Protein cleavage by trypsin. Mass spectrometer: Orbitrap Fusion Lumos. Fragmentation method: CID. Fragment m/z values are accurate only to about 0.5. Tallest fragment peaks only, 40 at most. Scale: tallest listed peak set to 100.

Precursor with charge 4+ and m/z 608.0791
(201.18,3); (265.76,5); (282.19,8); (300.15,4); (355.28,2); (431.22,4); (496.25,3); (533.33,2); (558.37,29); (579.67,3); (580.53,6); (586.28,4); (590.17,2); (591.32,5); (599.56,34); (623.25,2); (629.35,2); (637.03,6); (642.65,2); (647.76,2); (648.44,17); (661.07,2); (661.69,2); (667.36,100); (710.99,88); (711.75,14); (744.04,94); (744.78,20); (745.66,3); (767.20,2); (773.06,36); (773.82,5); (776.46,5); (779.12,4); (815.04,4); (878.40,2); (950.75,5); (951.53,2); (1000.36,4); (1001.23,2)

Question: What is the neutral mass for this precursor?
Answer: It comes to 2428.287 Da, via (m/z − 1.00728) × 4.

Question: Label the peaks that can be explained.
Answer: 265.76 y4++, 637.03 y11++, 779.12 y14++, 648.44 y18+++, 1000.36 y19++, 667.36 y19+++, 710.99 y20+++, 773.06 y22+++, 201.18 b2, 300.15 b3, 431.22 b4, 950.75 b19++, 282.19 b3-H2O

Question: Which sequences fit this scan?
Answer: ISVMGGEQAANVLATITKDQRAR
Match confidence: 99%

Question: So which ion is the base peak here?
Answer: Ion y19+++ is the peak at m/z 667.36: the last 19 residues (GGEQAANVLATITKDQRAR), charge 3+.

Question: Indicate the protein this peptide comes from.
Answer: Methylcrotonoyl-CoA carboxylase beta chain, mitochondrial (MCCC2, Q9HCC0, Homo sapiens), residues 470 to 492.